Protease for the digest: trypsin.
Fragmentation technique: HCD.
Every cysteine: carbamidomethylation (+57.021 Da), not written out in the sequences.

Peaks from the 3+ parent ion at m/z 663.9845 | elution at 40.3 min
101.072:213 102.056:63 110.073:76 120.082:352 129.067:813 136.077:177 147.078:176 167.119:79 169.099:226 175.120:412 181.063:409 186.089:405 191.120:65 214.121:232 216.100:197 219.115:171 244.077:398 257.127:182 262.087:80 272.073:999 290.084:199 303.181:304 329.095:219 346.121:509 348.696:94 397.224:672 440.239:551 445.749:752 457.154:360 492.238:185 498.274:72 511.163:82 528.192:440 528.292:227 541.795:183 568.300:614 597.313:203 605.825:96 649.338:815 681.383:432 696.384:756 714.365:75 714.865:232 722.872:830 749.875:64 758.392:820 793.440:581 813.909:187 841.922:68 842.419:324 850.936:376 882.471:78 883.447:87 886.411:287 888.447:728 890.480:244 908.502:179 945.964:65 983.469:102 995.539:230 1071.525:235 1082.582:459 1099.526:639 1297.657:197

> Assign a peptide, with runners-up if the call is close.
ECGQAFSQSSNLLQHQR (near certain)

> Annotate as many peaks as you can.
175.120 y1, 303.181 y2, 440.239 y3, 568.300 y4, 681.383 y5, 908.502 y7, 995.539 y8, 498.274 y8^2, 1082.582 y9, 541.795 y9^2, 605.825 y10^2, 1297.657 y11, 649.338 y11^2, 722.872 y12^2, 758.392 y13^2, 850.936 y15^2, 290.084 b2, 597.313 y10-NH3^2, 714.365 y12-NH3^2, 749.875 y13-NH3^2, 813.909 y14-NH3^2, 841.922 y15-H2O^2, 842.419 y15-NH3^2, 272.073 b2-H2O, 329.095 b3-H2O, 457.154 b4-H2O, 528.192 b5-H2O, 102.056 a1, 262.087 a2, 186.089 int GQ, 191.120 int AF-CO, 216.100 int SQ, 219.115 int AF, 257.127 int GQA, 346.121 int CGQ, 101.072 Imm-Q, 110.073 Imm-H, 120.082 Imm-F